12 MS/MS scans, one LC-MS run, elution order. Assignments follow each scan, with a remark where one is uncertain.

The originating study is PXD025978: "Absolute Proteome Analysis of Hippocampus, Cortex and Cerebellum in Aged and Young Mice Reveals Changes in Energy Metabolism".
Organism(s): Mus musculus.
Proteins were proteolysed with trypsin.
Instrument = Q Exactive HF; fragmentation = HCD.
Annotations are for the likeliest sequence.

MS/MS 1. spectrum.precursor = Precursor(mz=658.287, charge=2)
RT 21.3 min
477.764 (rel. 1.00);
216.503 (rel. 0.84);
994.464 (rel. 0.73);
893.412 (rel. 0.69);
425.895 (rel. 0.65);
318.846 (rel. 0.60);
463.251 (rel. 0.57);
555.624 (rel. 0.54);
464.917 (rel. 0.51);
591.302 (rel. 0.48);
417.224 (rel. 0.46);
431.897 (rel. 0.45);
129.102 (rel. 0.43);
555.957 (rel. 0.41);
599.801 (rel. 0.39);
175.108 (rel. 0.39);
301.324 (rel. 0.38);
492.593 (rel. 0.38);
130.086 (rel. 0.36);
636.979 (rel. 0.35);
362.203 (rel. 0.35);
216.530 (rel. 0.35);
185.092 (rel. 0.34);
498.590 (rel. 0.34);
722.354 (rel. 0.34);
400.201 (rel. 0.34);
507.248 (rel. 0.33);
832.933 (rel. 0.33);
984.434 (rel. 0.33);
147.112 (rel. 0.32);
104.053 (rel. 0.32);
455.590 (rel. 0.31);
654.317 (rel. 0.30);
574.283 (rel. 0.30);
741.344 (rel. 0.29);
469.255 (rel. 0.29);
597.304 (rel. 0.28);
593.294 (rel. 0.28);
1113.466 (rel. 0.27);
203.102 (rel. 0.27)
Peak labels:
129.102,y1-H2O
130.086,y1-NH3
147.112,y1
175.108,a2
185.092,b2-H2O
203.102,b2
654.317,y6
741.344,y7
984.434,y9
1113.466,y10
Likeliest peptide: TTEDQSGTSFDK
Assignment confidence: 90%
Lower-ranked matches: none
Elemental formula: C53H82N14O25
Bond coverage: 5 of 11

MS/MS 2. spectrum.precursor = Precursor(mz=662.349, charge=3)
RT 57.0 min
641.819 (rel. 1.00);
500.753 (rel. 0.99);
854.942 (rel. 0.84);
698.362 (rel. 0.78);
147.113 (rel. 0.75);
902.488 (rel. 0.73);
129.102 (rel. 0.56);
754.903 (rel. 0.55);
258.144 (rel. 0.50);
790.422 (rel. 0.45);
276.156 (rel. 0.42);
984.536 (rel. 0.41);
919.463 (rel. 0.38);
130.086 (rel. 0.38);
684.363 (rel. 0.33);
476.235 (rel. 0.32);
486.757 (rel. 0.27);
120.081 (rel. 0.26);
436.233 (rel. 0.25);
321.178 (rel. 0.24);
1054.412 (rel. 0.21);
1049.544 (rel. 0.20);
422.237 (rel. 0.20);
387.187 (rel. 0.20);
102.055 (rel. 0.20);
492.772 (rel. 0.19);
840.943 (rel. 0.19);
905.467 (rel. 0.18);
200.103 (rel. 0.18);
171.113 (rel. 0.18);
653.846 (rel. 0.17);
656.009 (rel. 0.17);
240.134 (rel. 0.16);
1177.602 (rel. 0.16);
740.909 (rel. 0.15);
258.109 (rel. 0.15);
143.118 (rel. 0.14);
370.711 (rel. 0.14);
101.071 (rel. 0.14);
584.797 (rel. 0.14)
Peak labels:
102.055,imm. E
129.102,y1-H2O
130.086,y1-NH3
147.113,y1
200.103,internal AAG
258.109,internal AGE
258.144,y2-H2O
276.156,y2
321.178,b6++
370.711,b7++
387.187,y3-H2O
436.233,b8++
476.235,y4
492.772,y9++
500.753,b9++
584.797,b11++
641.819,b12++
656.009,p-H2O+++
698.362,b13++
754.903,b14++
790.422,b15++
854.942,b16++
905.467,y17-H2O++
919.463,b17++
984.536,y9
Likeliest peptide: RRAAGEVMEPANLLAEEK via the M+1 peak
Assignment confidence: 99%
Lower-ranked matches: none
Elemental formula: C83H142N26O28S
Bond coverage: 11 of 17

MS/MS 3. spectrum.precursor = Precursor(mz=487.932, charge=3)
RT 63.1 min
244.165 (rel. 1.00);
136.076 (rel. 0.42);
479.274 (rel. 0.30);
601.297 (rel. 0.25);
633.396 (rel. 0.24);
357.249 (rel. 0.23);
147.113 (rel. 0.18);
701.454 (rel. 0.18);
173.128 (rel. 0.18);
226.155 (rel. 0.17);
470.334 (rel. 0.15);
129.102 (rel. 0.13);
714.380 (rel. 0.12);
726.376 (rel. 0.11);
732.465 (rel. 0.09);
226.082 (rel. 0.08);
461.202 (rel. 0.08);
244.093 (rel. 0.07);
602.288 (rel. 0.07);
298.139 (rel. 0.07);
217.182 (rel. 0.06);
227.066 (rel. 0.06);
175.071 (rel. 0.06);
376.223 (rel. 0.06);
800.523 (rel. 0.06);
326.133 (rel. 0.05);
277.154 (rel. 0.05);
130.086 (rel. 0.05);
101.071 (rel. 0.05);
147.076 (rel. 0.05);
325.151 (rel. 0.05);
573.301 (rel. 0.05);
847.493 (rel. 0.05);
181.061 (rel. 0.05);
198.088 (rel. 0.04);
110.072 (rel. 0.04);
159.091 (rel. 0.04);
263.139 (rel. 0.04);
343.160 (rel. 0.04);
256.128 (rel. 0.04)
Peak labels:
110.072,imm. H
129.102,y1-H2O
130.086,y1-NH3
147.113,y1
159.091,imm. W
173.128,a2
726.376,y7
Likeliest peptide: SLIVWHPANPAEK
Assignment confidence: 60%
Lower-ranked matches: none

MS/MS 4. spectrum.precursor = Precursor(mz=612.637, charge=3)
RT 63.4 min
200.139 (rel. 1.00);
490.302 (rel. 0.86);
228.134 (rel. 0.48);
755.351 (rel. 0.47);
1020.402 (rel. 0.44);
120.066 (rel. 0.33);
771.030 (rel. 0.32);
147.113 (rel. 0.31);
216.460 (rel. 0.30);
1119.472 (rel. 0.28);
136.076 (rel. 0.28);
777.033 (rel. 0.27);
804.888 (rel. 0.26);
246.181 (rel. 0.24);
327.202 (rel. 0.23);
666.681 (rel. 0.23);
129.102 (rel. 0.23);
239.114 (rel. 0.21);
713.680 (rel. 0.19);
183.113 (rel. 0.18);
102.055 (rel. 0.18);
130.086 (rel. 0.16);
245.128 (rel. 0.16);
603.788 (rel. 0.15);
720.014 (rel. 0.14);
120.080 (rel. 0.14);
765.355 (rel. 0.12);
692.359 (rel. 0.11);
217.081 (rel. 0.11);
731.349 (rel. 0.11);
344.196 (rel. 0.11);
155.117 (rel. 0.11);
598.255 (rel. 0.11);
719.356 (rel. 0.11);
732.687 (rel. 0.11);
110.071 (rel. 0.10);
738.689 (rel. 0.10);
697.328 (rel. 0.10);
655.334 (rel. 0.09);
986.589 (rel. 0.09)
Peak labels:
120.080,imm. F
129.102,y1-H2O
130.086,y1-NH3
136.076,imm. Y
147.113,y1
200.139,a2
228.134,b2
245.128,internal PF
246.181,y2
327.202,b3
344.196,internal PFV
490.302,y4
598.255,internal PRDNN[Deamidated]
692.359,y6
755.351,y13++
804.888,y14++
Likeliest peptide: NLVPRDNN[Deamidated]GYSDPFVK
Assignment confidence: 80%
Lower-ranked matches: NLVPRDN[Deamidated]NGYSDPFVK [10%]
Too few site-determining ions to place the modification firmly.

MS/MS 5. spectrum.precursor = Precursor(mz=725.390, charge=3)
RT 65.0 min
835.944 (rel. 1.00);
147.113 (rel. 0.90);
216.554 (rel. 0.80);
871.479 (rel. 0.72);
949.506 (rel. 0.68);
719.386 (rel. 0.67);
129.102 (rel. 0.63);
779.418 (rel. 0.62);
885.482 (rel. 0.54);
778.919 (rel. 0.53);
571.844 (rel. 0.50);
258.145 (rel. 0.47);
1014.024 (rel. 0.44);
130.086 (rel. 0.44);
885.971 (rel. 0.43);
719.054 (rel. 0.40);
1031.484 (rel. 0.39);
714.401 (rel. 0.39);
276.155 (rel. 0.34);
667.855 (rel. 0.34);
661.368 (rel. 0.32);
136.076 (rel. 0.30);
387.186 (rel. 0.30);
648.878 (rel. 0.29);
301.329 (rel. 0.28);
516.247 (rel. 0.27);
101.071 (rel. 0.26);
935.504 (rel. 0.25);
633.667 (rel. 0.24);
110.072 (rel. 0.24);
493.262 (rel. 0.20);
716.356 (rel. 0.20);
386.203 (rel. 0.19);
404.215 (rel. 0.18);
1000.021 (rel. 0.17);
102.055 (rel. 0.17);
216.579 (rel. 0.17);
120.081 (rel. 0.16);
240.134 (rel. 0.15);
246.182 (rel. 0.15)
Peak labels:
101.071,a1
102.055,imm. E
120.081,imm. F
129.102,y1-H2O
130.086,y1-NH3
147.113,y1
258.145,y2-H2O
276.155,y2
386.203,y3-H2O
387.186,y3-NH3
404.215,y3
516.247,y9++
571.844,b10++
648.878,b12++
714.401,b13++
719.054,p-H2O+++
719.386,p-NH3+++
778.919,b14++
779.418,b14++ isotope
835.944,b15++
885.482,b16++
949.506,b17++
1014.024,b18++
1031.484,y9
Likeliest peptide: QLFRRVASALPGMENVQEK via the M+1 peak
Assignment confidence: 90%
Lower-ranked matches: none
Elemental formula: C94H157N29O28S
Bond coverage: 8 of 18

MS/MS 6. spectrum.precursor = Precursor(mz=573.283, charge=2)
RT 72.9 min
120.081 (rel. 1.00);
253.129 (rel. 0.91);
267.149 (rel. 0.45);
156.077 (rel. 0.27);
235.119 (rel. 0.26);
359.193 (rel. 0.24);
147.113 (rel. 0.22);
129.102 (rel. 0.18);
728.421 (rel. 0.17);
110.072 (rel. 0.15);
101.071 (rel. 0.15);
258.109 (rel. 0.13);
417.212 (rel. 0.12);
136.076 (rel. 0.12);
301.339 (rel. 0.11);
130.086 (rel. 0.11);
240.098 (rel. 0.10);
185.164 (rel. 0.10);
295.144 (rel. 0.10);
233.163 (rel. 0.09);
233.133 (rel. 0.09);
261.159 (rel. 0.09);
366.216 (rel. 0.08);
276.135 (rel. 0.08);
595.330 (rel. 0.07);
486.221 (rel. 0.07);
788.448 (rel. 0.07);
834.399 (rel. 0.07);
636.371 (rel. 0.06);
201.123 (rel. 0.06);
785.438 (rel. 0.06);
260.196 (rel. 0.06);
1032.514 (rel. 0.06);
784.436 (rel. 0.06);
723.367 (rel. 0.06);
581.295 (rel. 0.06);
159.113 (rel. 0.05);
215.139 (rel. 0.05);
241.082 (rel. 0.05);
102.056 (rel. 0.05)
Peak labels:
101.071,imm. Q
102.056,imm. E
110.072,imm. H
120.081,imm. F
156.077,y1
235.119,y2-H2O
240.098,internal QE-H2O
253.129,y2
258.109,internal QE
267.149,a2
276.135,internal FQ
295.144,b2
366.216,y3
417.212,y7-H2O++
486.221,internal QEEV
723.367,y6
834.399,y7-NH3
Likeliest peptide: FFQEEVIPH
Assignment confidence: 99%
Lower-ranked matches: none
Elemental formula: C55H76N12O15
Bond coverage: 5 of 8

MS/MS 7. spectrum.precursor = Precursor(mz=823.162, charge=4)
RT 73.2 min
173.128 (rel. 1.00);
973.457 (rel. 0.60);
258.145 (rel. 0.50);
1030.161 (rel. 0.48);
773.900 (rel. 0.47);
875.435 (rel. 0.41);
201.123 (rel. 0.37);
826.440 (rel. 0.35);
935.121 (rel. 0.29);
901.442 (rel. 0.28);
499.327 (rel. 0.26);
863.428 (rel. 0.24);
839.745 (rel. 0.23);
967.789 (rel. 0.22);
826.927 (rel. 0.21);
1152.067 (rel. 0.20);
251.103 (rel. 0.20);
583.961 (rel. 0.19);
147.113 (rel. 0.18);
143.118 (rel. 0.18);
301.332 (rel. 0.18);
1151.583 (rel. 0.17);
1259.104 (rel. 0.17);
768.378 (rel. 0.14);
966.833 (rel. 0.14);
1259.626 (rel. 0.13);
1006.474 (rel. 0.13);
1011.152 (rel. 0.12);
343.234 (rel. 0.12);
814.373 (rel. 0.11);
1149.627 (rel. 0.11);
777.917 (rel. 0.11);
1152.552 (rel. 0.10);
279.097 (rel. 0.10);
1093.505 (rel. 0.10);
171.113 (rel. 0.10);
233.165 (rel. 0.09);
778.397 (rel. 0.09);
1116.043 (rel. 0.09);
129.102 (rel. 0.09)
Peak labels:
129.102,y1-H2O
143.118,internal LG-CO
147.113,y1
171.113,internal LG
173.128,a2
201.123,b2
258.145,b3
839.745,y24+++
863.428,y25+++
901.442,y26+++
935.121,y27+++
973.457,y28+++
1006.474,y8
1011.152,y29+++
1030.161,y30+++
1093.505,y9
1116.043,y21++
1259.104,y24++
Likeliest peptide: SLGLDTNASQAAGGRAPLEEGSLSPSRECWTK via the M+1 peak
Assignment confidence: 85%
Lower-ranked matches: none
Elemental formula: C137H222N42O50S
Bond coverage: 11 of 31

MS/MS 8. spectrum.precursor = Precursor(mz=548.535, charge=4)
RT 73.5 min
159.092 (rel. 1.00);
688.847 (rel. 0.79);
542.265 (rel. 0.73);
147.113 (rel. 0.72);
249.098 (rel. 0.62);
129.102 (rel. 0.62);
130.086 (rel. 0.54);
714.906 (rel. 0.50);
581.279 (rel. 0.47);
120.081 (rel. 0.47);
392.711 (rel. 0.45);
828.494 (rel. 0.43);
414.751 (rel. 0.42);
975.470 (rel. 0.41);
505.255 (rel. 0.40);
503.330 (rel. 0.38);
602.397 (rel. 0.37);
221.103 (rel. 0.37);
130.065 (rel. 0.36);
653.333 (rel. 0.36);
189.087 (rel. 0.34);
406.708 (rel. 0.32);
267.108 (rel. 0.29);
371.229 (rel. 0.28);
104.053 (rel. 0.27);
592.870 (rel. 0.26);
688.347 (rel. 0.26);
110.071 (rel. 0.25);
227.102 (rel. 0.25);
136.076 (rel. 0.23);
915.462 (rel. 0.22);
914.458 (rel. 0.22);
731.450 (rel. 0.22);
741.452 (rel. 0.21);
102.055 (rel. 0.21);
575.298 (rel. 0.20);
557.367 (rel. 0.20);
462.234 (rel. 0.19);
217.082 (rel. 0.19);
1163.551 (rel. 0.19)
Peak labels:
102.055,imm. E
104.053,imm. M
129.102,y1-H2O
130.086,y1-NH3
136.076,imm. Y
147.113,y1
159.092,imm. W
189.087,internal ST
227.102,internal PE
406.708,b8++
414.751,y7++
503.330,y4
575.298,b5
581.279,b10++
602.397,y5
828.494,y7
915.462,y16-NH3++
975.470,b9
Likeliest peptide: RSTMVGT[Dehydrated]PYWMAPEVVTRK
Assignment confidence: 80%
Lower-ranked matches: none

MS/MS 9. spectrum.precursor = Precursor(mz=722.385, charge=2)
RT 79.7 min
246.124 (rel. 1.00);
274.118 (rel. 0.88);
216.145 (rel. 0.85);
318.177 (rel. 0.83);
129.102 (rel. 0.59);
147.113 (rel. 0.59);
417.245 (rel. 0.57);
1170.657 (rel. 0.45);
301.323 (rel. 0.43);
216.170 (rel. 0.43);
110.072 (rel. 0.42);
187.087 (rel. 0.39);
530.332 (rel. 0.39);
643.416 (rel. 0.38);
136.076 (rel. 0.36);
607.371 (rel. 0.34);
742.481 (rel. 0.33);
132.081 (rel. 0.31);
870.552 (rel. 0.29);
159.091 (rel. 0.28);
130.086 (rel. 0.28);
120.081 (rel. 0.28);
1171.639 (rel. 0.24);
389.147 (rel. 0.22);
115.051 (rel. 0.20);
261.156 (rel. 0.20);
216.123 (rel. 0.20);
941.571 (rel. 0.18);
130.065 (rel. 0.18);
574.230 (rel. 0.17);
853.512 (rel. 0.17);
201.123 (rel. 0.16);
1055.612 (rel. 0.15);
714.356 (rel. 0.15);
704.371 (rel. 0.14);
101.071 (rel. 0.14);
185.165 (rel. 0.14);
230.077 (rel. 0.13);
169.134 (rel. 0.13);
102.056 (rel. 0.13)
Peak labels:
101.071,imm. Q
129.102,y1-H2O
130.086,y1-NH3
147.113,y1
159.091,imm. W
230.077,internal DN
246.124,a2
261.156,y2
274.118,b2
318.177,y3
389.147,b3
417.245,y4
530.332,y5
574.230,b5
643.416,y6
742.481,y7
853.512,y8-NH3
870.552,y8
941.571,y9
1055.612,y10
1170.657,y11
Likeliest peptide: SWDNAQVLLVGNK
Assignment confidence: 75%
Lower-ranked matches: SWDNAQVILVGNK [20%]
The sequence fits with Ile and with Leu.

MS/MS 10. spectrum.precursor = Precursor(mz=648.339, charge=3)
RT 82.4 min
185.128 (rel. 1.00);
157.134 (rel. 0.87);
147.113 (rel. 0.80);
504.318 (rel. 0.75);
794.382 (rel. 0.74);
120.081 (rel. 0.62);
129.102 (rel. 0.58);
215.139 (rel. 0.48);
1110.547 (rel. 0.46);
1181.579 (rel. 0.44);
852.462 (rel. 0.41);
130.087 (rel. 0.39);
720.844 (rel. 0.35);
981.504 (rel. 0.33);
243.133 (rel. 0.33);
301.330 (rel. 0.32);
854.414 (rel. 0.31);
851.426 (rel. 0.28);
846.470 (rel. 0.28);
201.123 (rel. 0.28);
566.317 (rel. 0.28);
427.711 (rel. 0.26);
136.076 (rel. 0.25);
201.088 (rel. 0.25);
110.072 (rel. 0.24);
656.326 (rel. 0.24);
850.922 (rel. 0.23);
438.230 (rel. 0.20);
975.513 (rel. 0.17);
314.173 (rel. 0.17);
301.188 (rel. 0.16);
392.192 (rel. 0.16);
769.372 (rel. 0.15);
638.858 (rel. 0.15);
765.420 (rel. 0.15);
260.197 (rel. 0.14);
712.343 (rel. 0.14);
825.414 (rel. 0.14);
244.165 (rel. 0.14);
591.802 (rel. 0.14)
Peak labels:
110.072,imm. H
120.081,imm. F
129.102,y1-H2O
130.087,y1-NH3
147.113,y1
244.165,y2
301.188,y3
314.173,internal ALE
392.192,b7++
427.711,b8++
846.470,y8
854.414,b8
975.513,y9
Likeliest peptide: HMRVMAGALEGDLFIGPK via the M+1 peak
Assignment confidence: 90%
Lower-ranked matches: none
Elemental formula: C86H140N24O23S2
Bond coverage: 7 of 17

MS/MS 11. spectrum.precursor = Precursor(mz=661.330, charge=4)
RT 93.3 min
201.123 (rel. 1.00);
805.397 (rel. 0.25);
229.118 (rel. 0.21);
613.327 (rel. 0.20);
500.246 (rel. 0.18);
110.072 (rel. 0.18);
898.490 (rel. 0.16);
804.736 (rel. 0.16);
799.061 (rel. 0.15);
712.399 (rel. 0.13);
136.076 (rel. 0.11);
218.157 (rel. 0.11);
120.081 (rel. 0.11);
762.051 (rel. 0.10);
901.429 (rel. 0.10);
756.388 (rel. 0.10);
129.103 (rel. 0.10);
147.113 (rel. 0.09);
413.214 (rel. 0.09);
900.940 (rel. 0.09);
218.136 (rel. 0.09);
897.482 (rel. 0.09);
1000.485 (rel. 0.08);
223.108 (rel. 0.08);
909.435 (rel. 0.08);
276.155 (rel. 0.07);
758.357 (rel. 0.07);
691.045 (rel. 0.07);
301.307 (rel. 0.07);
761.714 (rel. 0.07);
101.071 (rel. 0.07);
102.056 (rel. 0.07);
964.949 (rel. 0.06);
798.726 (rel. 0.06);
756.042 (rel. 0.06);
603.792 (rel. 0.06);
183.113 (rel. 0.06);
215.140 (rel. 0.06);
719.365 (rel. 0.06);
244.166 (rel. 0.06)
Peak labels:
101.071,imm. Q
102.056,imm. E
110.072,imm. H
129.103,y1-H2O
136.076,imm. Y
147.113,y1
201.123,a2
215.140,internal TI
229.118,b2
276.155,y2
413.214,y3
500.246,y4
613.327,y5
712.399,y6
761.714,y19+++
762.051,y19+++ isotope
804.736,y20+++
805.397,y14-NH3++
897.482,y8
898.490,y8 isotope
964.949,b16++
Likeliest peptide: DLEEELERTIHSYQGQVISHEK via the M+2 peak
Assignment confidence: 90%
Lower-ranked matches: none
Elemental formula: C113H178N32O41
Bond coverage: 9 of 21

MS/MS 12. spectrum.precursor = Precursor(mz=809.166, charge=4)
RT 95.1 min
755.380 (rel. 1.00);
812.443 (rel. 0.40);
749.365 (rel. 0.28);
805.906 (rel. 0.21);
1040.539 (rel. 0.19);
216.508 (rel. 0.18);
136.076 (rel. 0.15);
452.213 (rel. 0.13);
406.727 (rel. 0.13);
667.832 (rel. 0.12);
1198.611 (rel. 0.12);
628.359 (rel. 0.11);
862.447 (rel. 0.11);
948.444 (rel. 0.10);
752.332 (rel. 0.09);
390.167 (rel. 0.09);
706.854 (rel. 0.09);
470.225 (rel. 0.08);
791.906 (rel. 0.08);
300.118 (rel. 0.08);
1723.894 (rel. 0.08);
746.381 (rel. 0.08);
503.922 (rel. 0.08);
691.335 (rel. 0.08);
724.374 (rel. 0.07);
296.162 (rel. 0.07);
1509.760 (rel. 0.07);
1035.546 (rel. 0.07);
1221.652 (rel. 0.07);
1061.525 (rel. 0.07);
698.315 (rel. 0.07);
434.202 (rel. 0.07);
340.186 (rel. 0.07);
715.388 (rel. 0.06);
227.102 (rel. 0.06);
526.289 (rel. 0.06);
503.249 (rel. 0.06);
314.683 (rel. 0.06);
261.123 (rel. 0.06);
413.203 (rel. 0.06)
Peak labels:
136.076,imm. Y
227.102,internal PE
261.123,b2
296.162,internal PPT
300.118,internal PSD
314.683,y5++
340.186,internal PEL
390.167,b3
406.727,y7++
413.203,internal LPSD
470.225,internal PPTSS
503.249,b4
503.922,y14+++
526.289,internal PSDLL
628.359,y5
706.854,y13++
715.388,y6
746.381,y14-H2O++
749.365,b13++
755.380,y14++
805.906,b14++
812.443,y7
862.447,b15++
1040.539,y9
1198.611,b10
1509.760,y14
1723.894,b15
Likeliest peptide: YPELPAREELPSDLLPPTSSPMPSPMPRK via the M+1 peak
Assignment confidence: 90%
Lower-ranked matches: none
Elemental formula: C144H230N36O44S2
Bond coverage: 12 of 28